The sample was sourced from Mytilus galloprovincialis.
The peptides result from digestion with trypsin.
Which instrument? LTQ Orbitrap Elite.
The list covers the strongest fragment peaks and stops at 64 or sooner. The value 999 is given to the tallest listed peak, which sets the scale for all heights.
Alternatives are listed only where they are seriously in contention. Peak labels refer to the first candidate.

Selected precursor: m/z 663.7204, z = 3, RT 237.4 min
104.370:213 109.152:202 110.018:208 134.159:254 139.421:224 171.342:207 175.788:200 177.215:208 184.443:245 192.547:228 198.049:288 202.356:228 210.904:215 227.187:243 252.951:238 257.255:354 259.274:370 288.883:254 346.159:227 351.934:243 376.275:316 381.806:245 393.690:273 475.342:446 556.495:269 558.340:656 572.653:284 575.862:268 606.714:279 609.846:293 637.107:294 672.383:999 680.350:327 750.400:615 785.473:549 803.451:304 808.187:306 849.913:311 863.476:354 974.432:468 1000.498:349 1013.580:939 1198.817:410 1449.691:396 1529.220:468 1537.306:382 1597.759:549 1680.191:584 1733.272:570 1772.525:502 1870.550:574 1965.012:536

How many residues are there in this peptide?
Its length is 13 residues.

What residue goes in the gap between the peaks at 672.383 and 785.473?
The match is leucine or isoleucine (L/I): gap 113.090, residue mass 113.084.

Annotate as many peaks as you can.
mz,ion
376.275,y1
475.342,y2
558.340,b3
672.383,b4
750.400,y4
785.473,b5
863.476,y5
1013.580,b7

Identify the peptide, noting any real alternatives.
[TMT6plex]-SLQNLIDLIC[Carbamidomethyl]DVK[TMT6plex]
Posterior probability: 0.99

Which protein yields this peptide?
Poly [ADP-ribose] polymerase (MGAL_10B064142, A0A8B6HEG2), residues 397 to 409.

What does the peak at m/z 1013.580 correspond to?
The ion b7 gives the peak at m/z 1013.580; it corresponds to the first 7 residues (SLQNLID), charge 1+.

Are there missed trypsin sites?
No site was missed.

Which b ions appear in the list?
b3, b4, b5 and b7.